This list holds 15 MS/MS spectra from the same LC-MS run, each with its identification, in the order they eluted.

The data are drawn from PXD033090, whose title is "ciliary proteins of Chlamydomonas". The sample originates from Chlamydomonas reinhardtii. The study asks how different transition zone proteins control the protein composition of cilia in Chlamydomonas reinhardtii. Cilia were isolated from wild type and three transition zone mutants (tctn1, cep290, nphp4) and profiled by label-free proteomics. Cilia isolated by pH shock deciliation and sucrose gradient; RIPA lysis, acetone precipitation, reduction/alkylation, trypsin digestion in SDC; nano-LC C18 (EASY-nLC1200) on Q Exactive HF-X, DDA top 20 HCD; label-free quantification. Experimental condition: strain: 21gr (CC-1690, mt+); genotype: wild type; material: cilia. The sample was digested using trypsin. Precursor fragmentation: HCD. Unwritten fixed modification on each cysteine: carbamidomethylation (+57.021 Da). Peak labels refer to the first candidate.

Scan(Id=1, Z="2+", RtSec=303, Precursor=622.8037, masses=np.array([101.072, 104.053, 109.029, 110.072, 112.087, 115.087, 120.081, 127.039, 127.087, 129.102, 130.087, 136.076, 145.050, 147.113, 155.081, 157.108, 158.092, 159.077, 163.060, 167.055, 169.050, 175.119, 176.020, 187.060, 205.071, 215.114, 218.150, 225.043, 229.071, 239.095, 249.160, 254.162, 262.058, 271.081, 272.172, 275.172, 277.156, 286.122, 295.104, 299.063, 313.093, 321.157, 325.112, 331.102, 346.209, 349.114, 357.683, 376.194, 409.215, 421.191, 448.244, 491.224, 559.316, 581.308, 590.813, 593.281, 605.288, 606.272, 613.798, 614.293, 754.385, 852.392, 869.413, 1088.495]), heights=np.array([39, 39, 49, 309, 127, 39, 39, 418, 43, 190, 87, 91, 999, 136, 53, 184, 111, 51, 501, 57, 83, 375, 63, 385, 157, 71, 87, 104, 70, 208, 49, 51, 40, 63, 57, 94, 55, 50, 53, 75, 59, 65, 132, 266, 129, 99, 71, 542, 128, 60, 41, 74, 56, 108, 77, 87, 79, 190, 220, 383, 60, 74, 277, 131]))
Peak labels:
112.09	imm. R-NH3
157.11	y1-H2O
158.09	y1-NH3
175.12	y1
215.11	y2-NH3
254.16	b2
376.19	y4
491.22	y5
613.80	prec-H2O²⁺
614.29	prec-NH3²⁺
754.39	b8
852.39	b9-NH3
869.41	b9
1088.50	y12
Candidate sequences:
#1 RPGAGVSEDGSGR - 90%
Formula: C48H81N19O20; Mass error: +1.9 ppm; Intensity explained: 29%; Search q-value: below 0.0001; Neutral mass: 1243.593 Da; Order not fixed by the main ion series: G3-E8, G10-G12

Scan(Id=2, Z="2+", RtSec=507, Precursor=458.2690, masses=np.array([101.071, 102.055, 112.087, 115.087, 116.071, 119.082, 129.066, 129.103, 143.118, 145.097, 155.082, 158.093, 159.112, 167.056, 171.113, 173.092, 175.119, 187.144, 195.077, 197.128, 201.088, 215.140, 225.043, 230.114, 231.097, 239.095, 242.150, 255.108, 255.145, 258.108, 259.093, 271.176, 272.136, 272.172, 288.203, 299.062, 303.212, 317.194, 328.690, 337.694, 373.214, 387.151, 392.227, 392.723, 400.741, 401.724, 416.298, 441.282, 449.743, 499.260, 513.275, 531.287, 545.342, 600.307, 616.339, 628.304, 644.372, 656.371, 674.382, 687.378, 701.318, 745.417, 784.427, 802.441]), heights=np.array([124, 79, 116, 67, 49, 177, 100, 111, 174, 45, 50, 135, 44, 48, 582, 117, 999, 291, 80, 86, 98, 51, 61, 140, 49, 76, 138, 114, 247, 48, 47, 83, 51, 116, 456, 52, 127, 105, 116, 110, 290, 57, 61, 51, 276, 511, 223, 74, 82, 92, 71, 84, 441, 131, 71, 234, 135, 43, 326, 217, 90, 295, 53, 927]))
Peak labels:
101.07	internal-GA-CO
102.06	imm. E
112.09	imm. R-NH3
129.07	internal-GA
143.12	a2
158.09	y1-NH3
171.11	b2
173.09	internal-AE-CO
175.12	y1
201.09	internal-AE
231.10	internal-EE-CO
242.15	b3
258.11	internal-GAE
259.09	internal-EE
303.21	y2
328.69	y5-H2O²⁺
337.69	y5²⁺
373.21	y6²⁺
387.15	internal-GAEE
392.72	y7-H2O²⁺
401.72	y7²⁺
416.30	y3
545.34	y4
656.37	y5-H2O
674.38	y5
745.42	y6
784.43	y7-H2O
802.44	y7
Candidate sequences:
#1 LGAEEIKR - 99%
Formula: C39H70N12O13; Mass error: +5.4 ppm; Intensity explained: 60%; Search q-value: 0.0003; Neutral mass: 914.523 Da; Order not fixed by the main ion series: none

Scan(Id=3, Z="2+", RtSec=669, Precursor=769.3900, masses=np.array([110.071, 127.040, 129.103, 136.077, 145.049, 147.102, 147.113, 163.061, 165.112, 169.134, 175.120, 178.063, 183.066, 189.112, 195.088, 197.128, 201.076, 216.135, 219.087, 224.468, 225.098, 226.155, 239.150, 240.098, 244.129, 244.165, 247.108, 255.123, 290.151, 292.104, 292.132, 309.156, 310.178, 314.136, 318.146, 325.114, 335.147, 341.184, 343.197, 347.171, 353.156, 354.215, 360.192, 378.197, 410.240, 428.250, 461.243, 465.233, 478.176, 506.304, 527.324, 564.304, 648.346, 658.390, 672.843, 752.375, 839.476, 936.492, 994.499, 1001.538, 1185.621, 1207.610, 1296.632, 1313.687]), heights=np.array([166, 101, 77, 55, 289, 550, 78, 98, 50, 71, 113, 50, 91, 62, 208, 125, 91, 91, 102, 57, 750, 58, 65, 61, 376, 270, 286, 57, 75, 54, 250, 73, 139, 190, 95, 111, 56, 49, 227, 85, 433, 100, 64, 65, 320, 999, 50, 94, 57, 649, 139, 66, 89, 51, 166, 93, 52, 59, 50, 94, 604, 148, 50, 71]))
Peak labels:
110.07	imm. H
175.12	y1
225.10	b2
335.15	b3-H2O
353.16	b3
648.35	y13-H2O²⁺
658.39	y6
1001.54	y10
1185.62	y12
1313.69	y13
Candidate sequences:
#1 SHQPSAANSPTLATR - 90%
Formula: C63H104N22O23; Mass error: +0.6 ppm; Intensity explained: 23%; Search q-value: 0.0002; Neutral mass: 1536.765 Da; Order not fixed by the main ion series: S1-H2, P4-S5, A6-S9, P10-T14

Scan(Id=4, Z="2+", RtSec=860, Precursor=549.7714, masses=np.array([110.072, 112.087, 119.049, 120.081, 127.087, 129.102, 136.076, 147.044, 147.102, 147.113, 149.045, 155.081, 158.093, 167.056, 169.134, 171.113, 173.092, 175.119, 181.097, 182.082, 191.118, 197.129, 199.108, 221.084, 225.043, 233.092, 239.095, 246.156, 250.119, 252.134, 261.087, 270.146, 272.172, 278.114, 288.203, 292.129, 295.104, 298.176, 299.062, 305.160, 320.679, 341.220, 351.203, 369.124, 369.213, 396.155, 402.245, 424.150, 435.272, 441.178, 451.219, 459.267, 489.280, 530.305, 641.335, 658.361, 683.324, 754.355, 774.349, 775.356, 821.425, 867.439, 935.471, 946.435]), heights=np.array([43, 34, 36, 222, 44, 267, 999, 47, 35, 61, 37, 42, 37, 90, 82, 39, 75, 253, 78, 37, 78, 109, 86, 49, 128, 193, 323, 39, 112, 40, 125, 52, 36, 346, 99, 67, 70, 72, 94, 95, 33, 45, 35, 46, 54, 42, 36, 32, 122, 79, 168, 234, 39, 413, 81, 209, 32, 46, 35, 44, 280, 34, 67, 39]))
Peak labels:
112.09	imm. R-NH3
136.08	imm. Y
158.09	y1-NH3
171.11	internal-VA
175.12	y1
246.16	y2
250.12	a2
261.09	b2-NH3
278.11	b2
292.13	internal-YQ
402.25	y4
424.15	b3-NH3
441.18	b3
459.27	y5
530.31	y6
641.34	y7-NH3
658.36	y7
821.43	y8
935.47	y9
Candidate sequences:
#1 YNYQAGGVAR - 99%
Formula: C48H71N15O15; Mass error: +2.6 ppm; Intensity explained: 50%; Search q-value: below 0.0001; Neutral mass: 1097.528 Da; Order not fixed by the main ion series: G7-V8

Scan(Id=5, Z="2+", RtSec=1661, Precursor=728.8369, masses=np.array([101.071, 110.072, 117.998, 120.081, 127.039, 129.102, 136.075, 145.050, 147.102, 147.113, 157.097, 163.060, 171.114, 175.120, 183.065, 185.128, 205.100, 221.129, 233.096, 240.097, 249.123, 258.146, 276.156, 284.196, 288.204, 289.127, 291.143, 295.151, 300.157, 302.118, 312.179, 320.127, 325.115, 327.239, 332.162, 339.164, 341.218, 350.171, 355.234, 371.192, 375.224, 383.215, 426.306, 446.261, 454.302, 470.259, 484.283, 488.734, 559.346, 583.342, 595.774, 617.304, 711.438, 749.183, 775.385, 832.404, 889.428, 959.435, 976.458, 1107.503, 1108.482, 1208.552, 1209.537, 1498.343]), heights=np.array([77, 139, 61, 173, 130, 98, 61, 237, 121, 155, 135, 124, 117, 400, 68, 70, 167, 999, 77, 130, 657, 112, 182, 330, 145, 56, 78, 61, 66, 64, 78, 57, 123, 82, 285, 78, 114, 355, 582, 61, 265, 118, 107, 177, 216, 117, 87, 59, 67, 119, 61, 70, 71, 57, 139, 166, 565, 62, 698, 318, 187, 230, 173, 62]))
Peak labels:
110.07	imm. H
120.08	imm. F
136.08	imm. Y
175.12	y1
205.10	internal-TM-CO
221.13	a2
233.10	internal-TM
249.12	b2
295.15	y2-NH3
302.12	internal-TMS-H2O
312.18	y2
320.13	internal-TMS
332.16	b3-H2O
350.17	b3
383.22	y3
488.73	y10²⁺
595.77	y12-H2O²⁺
775.39	y7
832.40	y8
889.43	y9
959.44	y10-NH3
976.46	y10
1107.50	y11
1208.55	y12
Candidate sequences:
#1 TFTMSGGGTAYAHR - 99%
Formula: C62H93N19O20S; Mass error: +1.9 ppm; Intensity explained: 53%; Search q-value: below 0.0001; Neutral mass: 1455.659 Da; Order not fixed by the main ion series: T1-F2, G8-Y11

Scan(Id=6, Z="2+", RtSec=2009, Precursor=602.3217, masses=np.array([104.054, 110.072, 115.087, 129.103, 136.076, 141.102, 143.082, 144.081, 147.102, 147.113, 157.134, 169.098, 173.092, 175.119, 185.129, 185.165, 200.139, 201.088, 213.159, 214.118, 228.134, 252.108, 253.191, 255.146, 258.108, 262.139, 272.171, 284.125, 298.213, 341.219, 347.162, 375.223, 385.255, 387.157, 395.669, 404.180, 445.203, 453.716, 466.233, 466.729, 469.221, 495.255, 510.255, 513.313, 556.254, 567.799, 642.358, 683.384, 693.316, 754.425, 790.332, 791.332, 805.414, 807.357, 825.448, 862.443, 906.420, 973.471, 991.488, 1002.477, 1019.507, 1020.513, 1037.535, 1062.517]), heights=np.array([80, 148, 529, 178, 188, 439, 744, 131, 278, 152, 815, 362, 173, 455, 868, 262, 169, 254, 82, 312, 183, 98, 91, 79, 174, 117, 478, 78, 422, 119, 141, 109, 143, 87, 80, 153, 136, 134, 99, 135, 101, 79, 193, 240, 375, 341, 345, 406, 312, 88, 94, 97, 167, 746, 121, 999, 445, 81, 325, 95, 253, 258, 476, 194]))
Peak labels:
104.05	imm. M
110.07	imm. H
136.08	imm. Y
157.13	a2
175.12	y1
185.13	b2
298.21	b3
347.16	y5²⁺
395.67	y6-NH3²⁺
404.18	y6²⁺
445.20	y7-NH3²⁺
453.72	y7²⁺
469.22	y3
510.26	y8²⁺
556.25	y4
693.32	y5
790.33	y6-NH3
807.36	y6
906.42	y7
1002.48	y8-NH3
1019.51	y8
1020.51	y8 13C
Candidate sequences:
#1 ALLVNHSYMR - 99%
Formula: C53H86N16O14S; Mass error: +4.8 ppm; Intensity explained: 39%; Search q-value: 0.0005; Neutral mass: 1202.629 Da; Order not fixed by the main ion series: A1-L2, Y8-M9
Further peaks fit a co-eluting peptide: AAAEGYEQLPR (2+), giving b2 143.08, b3 214.12, y2 272.17, y3 385.26, y4 513.31, y5 642.36, y7 862.44, y8 991.49, y9 1062.52

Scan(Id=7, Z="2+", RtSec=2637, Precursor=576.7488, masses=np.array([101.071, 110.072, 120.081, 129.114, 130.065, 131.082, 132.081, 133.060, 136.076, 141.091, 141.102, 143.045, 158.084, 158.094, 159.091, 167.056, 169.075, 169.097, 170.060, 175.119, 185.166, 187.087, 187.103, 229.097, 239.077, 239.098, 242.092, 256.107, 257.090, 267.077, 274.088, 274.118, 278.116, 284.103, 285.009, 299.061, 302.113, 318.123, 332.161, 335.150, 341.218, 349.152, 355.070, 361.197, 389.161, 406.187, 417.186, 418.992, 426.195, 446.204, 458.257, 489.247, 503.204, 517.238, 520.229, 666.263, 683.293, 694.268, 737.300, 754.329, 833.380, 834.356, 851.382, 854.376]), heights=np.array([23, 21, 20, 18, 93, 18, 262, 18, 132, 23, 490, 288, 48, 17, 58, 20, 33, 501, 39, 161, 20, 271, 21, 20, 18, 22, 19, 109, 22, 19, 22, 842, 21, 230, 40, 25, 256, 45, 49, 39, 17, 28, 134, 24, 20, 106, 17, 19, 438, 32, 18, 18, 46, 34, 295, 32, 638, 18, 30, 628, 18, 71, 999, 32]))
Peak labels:
129.11	imm. R
136.08	imm. Y
141.10	internal-PA-CO
158.09	y1-NH3
159.09	imm. W
169.10	internal-PA
175.12	y1
274.12	a2
284.10	b2-H2O
302.11	b2
318.12	y2-NH3
332.16	internal-PAY
335.15	y2
349.15	internal-AYN
389.16	y3-NH3
406.19	y3
426.20	y7²⁺
446.20	internal-PAYN
503.20	y4-NH3
517.24	internal-PAYNA
520.23	y4
666.26	y5-NH3
683.29	y5
737.30	y6-NH3
754.33	y6
834.36	y7-NH3
851.38	y7
Candidate sequences:
#1 DWPAYNACR - 99%
Formula: C50H69N15O15S; Mass error: +1.1 ppm; Intensity explained: 77%; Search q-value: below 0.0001; Neutral mass: 1151.483 Da; Order not fixed by the main ion series: D1-W2

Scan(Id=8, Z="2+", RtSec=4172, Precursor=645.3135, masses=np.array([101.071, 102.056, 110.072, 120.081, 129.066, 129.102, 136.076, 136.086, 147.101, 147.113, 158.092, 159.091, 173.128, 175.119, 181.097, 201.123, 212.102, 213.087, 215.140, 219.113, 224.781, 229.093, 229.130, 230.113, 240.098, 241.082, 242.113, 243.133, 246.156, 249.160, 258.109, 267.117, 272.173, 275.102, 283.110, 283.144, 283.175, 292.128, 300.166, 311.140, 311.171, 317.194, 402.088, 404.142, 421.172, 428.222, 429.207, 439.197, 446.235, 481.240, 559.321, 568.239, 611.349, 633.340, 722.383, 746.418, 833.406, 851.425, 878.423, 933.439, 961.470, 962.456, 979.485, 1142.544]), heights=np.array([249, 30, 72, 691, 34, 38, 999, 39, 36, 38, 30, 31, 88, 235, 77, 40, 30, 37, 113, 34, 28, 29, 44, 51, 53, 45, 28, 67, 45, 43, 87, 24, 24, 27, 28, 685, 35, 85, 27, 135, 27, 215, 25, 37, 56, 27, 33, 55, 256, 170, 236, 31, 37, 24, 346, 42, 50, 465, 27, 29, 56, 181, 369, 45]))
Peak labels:
101.07	imm. Q
102.06	imm. E
120.08	imm. F
136.08	imm. Y
158.09	y1-NH3
175.12	y1
215.14	internal-IE-CO
229.13	y2-NH3
230.11	internal-QE-CO
240.10	internal-QE-H2O
243.13	internal-IE
246.16	y2
258.11	internal-QE
283.14	a2
292.13	internal-YQ
300.17	y3-NH3
311.14	b2
317.19	y3
421.17	internal-YQE
428.22	y4-H2O
429.21	y4-NH3
439.20	b3
446.24	y4
481.24	y8-H2O²⁺
559.32	y5
568.24	b4
722.38	y6
851.43	y7
961.47	y8-H2O
962.46	y8-NH3
979.49	y8
1142.54	y9
Candidate sequences:
#1 FYQEYIEAAR - 99%
Formula: C60H84N14O18; Mass error: +2.8 ppm; Intensity explained: 84%; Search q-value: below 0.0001; Neutral mass: 1288.612 Da; Order not fixed by the main ion series: none

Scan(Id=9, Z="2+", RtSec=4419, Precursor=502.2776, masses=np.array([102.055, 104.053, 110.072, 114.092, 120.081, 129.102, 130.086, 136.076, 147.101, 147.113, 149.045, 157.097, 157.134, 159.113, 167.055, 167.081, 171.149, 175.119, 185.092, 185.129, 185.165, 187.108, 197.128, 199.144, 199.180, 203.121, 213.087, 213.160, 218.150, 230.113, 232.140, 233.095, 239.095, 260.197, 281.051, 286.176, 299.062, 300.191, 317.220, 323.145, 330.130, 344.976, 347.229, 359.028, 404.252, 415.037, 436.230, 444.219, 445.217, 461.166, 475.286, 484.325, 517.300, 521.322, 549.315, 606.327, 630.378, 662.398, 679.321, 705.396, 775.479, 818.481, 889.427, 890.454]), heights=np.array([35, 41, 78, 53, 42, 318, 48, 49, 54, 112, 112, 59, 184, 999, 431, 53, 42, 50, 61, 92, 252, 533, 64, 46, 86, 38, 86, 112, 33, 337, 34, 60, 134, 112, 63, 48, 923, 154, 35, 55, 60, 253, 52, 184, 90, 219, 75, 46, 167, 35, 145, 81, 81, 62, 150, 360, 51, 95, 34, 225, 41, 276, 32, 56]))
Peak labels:
104.05	imm. M
129.10	y1-H2O
130.09	y1-NH3
147.11	y1
157.13	a2
185.13	b2
260.20	y2
890.45	y8
Candidate sequences:
#1 LADDVMVLK - 90%
Formula: C44H78N10O14S; Mass error: -1.3 ppm; Intensity explained: 11%; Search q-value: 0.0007; Neutral mass: 1002.541 Da; Order not fixed by the main ion series: D3-V7
Further peaks fit a co-eluting peptide: SVLVMAGSLK (2+), giving b2 187.11, b3 300.19, y3 347.23, y4 404.25, y5 475.29, y6 606.33, y7 705.40, y8 818.48

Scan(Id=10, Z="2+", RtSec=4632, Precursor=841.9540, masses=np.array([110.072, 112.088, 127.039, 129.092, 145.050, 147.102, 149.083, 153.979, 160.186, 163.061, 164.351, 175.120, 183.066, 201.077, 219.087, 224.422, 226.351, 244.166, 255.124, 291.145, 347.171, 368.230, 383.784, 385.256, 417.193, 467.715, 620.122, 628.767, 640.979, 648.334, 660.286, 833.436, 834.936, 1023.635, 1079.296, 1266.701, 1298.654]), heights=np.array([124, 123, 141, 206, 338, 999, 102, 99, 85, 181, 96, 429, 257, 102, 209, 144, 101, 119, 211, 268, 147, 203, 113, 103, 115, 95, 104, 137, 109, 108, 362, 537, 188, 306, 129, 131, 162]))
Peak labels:
112.09	imm. R-NH3
175.12	y1
368.23	y3-NH3
385.26	y3
417.19	b3
660.29	b5
833.44	prec-NH3²⁺
1023.64	y10
1298.65	b12
Candidate sequences:
#1 RMEQDVAVQAVAPLR - 90%
Formula: C71H123N23O22S; Mass error: +0.0 ppm; Intensity explained: 32%; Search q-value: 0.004; Neutral mass: 1681.893 Da; Order not fixed by the main ion series: R1-E3, Q4-D5, V6-A12, P13-L14

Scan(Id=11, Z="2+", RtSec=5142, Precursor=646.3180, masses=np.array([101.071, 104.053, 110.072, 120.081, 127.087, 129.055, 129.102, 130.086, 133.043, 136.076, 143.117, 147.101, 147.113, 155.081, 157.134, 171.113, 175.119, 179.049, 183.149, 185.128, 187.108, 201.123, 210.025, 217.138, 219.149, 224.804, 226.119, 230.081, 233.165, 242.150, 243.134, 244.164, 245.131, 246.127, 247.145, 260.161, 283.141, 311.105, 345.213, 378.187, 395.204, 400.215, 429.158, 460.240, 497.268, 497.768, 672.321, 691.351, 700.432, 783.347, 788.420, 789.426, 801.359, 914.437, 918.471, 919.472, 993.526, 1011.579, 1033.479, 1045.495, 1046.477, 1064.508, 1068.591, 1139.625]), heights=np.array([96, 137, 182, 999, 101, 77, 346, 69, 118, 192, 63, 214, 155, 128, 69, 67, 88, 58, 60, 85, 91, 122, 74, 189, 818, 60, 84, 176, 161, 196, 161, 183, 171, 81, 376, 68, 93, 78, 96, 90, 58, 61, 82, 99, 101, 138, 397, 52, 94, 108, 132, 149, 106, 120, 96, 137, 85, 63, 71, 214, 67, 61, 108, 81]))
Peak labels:
104.05	imm. M
120.08	imm. F
129.10	y1-H2O
130.09	y1-NH3
147.11	y1
217.14	internal-ML-CO
219.15	a2
243.13	internal-LE
244.16	y2
245.13	internal-ML
247.15	b2
345.21	y3
378.19	b3
429.16	internal-PDDT
460.24	y4
672.32	y6
783.35	y7-H2O
801.36	y7
914.44	y8
1045.50	y9
Candidate sequences:
#1 FVMLEPDDTPK - 99%
Formula: C58H90N12O19S; Mass error: +3.8 ppm; Intensity explained: 53%; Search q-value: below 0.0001; Neutral mass: 1290.621 Da; Order not fixed by the main ion series: F1-V2, P6-D7

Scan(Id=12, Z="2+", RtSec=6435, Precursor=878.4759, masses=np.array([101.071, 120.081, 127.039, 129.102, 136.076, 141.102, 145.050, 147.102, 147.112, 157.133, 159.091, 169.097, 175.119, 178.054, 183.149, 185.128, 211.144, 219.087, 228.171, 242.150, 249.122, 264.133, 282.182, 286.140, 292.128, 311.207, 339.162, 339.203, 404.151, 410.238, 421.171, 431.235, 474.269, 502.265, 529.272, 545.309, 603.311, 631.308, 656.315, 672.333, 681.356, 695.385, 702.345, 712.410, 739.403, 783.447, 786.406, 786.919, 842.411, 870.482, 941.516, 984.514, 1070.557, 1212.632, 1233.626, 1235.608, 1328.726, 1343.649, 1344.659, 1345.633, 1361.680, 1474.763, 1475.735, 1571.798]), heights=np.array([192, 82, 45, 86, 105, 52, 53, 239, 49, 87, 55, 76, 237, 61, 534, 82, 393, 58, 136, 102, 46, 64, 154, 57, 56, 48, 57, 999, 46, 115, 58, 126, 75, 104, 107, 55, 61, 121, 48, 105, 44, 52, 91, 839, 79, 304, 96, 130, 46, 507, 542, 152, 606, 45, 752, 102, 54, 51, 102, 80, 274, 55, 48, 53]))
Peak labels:
101.07	imm. Q
136.08	imm. Y
141.10	internal-AP-CO
157.13	a2
169.10	internal-AP
175.12	y1
183.15	internal-PL-CO
185.13	b2
211.14	internal-PL
242.15	internal-LQ
264.13	internal-QY-CO
282.18	b3
292.13	internal-QY
339.20	internal-PLQ
410.24	internal-APLQ
421.17	internal-QYE
431.24	y5
502.27	internal-PLQY
631.31	internal-PLQYE
672.33	y14-H2O²⁺
695.39	y8-NH3
702.35	internal-PLQYEA
712.41	y8
783.45	y9
786.41	y16²⁺
870.48	y10
941.52	y11
1070.56	y12
1212.63	b12
1233.63	y13
1344.66	y14-NH3
1361.68	y14
1474.76	y15
1571.80	y16
Candidate sequences:
#1 LAPLQYEASAPALGGAAR - 99%
Formula: C78H126N22O24; Mass error: +3.3 ppm; Intensity explained: 78%; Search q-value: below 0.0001; Neutral mass: 1754.937 Da; Order not fixed by the main ion series: L1-A2, P11-A12, G14-A17

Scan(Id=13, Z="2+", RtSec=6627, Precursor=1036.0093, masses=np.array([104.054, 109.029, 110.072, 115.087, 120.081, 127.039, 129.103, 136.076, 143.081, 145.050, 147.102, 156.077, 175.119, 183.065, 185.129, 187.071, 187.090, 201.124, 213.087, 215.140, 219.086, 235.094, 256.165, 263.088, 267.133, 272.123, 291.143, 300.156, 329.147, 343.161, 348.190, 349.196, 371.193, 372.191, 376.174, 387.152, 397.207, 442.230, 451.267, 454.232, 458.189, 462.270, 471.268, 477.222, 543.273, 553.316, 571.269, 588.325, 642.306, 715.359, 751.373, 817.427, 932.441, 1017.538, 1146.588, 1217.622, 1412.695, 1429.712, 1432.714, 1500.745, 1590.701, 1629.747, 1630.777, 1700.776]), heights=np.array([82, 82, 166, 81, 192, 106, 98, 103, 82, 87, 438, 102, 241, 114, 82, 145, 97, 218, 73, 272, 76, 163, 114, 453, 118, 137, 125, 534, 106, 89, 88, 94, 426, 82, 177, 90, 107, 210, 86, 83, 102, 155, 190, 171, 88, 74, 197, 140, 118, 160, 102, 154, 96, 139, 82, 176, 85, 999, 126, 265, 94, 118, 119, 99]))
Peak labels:
110.07	imm. H
115.09	internal-AA-CO
136.08	imm. Y
143.08	internal-AA
175.12	y1
185.13	internal-AL
187.07	b2
201.12	internal-SI
213.09	internal-PD
215.14	internal-IT
256.17	internal-ALA
272.12	internal-AAE
300.16	b3
343.16	internal-AAEA
371.19	b4
442.23	b5
451.27	y3
543.27	a6
571.27	b6
588.33	y4
642.31	b7
715.36	y12²⁺
817.43	y6
1017.54	y8
1146.59	y9
1217.62	y10
1412.70	y12-NH3
1429.71	y12
1500.75	y13
Candidate sequences:
#1 DALAAEAPDAESITQHYLR - 99%
Formula: C89H139N25O32; Mass error: +1.1 ppm; Intensity explained: 55%; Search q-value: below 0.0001; Neutral mass: 2070.004 Da; Order not fixed by the main ion series: D1-A2, P8-D9, S12-I13, T14-Q15, Y17-L18

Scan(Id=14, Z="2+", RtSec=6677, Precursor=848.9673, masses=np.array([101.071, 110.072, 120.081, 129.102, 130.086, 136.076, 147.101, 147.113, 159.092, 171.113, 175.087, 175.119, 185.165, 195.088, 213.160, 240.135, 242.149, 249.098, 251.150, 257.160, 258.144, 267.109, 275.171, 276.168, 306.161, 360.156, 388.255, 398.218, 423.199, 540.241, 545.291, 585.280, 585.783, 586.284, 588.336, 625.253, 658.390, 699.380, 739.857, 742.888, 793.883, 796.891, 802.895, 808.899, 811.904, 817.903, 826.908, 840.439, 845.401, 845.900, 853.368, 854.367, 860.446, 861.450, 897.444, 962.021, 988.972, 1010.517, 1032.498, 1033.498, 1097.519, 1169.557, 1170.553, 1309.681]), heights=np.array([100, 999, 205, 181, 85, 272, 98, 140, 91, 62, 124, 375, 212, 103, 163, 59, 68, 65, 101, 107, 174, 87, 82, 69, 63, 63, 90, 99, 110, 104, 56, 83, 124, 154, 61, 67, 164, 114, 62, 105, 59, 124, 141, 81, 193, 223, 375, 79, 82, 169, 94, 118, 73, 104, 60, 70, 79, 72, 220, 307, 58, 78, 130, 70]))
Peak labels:
101.07	imm. Q
110.07	imm. H
120.08	imm. F
129.10	y1-H2O
130.09	y1-NH3
147.11	y1
185.17	a2
213.16	b2
257.16	y2-H2O
258.14	y2-NH3
275.17	y2
360.16	internal-PFD
388.26	y3
588.34	y5
699.38	y12²⁺
742.89	y13²⁺
897.44	b8
1010.52	b9
1309.68	b12
Candidate sequences:
#1 LVSPFDHTIVAEIQK - 99%
Formula: C78H125N19O23; Mass error: +0.3 ppm; Intensity explained: 36%; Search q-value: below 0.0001; Neutral mass: 1695.920 Da; Order not fixed by the main ion series: L1-V2, P4-T8, A11-E12

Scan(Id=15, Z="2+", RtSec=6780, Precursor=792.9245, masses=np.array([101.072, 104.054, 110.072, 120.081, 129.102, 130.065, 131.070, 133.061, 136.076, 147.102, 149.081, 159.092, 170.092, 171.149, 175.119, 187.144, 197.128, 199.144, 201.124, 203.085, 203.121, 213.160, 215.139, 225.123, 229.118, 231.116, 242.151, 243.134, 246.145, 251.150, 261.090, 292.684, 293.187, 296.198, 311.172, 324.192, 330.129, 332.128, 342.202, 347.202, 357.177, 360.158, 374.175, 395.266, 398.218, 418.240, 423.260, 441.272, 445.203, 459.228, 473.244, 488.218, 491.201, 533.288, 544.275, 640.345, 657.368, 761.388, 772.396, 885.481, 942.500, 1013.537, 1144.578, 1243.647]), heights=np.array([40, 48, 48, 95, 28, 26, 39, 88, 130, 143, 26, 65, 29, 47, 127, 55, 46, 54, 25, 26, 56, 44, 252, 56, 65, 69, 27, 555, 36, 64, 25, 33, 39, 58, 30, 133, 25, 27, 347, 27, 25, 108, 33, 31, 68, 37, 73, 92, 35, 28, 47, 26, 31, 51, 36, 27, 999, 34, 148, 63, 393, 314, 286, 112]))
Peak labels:
104.05	imm. M
171.15	internal-VV-CO
175.12	y1
199.14	internal-VV
201.12	internal-LD-CO
203.09	internal-MA
203.12	internal-VM-CO
213.16	internal-LV
215.14	a2
225.12	b2-H2O
229.12	internal-LD
231.12	internal-VM
242.15	internal-AGL
243.13	b2
311.17	internal-PAAA
324.19	b3-H2O
342.20	b3
347.20	y3
357.18	internal-AGLD
418.24	y4
423.26	b4-H2O
441.27	b4
640.35	y7-NH3
657.37	y7
772.40	y8
885.48	y9
942.50	y10
1013.54	y11
1144.58	y12
1243.65	y13
Candidate sequences:
#1 ELVVMAGLDPAAAATR - 99%
Formula: C68H117N19O22S; Mass error: +0.2 ppm; Intensity explained: 73%; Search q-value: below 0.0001; Neutral mass: 1583.834 Da; Order not fixed by the main ion series: E1-L2, P10-A12, A14-T15